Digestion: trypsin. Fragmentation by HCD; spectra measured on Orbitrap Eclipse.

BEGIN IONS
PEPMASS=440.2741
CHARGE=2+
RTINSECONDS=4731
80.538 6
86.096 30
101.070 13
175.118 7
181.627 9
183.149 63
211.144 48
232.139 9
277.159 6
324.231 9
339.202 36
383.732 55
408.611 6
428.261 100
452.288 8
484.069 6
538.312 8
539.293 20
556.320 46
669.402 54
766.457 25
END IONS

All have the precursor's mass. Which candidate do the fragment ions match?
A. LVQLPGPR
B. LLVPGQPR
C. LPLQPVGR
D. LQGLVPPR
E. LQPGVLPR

C (LPLQPVGR).

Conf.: 0.99
Ion assignments: 86.096 is imm. L/I | 101.070 is imm. Q | 175.118 is y(1) | 183.149 is a(2) | 211.144 is b(2) | 232.139 is y(2) | 324.231 is b(3) | 339.202 is int. PLQ | 383.732 is y(7)^2 | 428.261 is y(4) | 452.288 is b(4) | 539.293 is y(5)-NH3 | 556.320 is y(5) | 669.402 is y(6) | 766.457 is y(7)